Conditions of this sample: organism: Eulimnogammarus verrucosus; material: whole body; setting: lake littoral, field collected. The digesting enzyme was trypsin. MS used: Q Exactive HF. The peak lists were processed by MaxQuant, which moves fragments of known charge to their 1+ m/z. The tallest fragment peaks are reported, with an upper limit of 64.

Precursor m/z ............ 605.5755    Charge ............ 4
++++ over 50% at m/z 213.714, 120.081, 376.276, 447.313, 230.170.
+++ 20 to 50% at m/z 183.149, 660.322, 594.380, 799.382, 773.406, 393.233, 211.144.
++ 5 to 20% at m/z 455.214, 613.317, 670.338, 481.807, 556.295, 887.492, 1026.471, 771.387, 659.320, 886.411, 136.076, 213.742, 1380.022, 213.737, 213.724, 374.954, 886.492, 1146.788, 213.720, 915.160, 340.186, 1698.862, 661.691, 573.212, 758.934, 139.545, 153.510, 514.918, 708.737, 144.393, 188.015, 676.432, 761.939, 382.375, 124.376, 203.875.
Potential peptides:
1. (+229.16)-YYGGESASITPLEDLFAK(+229.16) - firm
PTMs: a TMT 6/10/11-plex tag on the N-terminus and a TMT 6/10/11-plex tag on K18
Formula: C106[13C]8H173N21[15N]2O34
Calculated mass: 2418.2724 Da
Precursor error: +0.2 ppm
Share of listed intensity explained: 61%
Bond coverage: 9 of 17
Precursor neutral mass: 2418.273 Da
Residues the ladder does not order: A7-L15
Fragment annotation: immonium F at 120.081; immonium Y at 136.076; internal-PL-CO at 183.149; internal-PL at 211.144; intact tag at 230.170; internal-PLE at 340.186; y1 at 376.276; b1 at 393.233; y2 at 447.313; internal-PLED at 455.214; b2 at 556.295; y3 at 594.380; b3 at 613.317; b4 at 670.338; a5 at 771.387; b5 at 799.382; b6 at 886.411; b8-H2O at 1026.471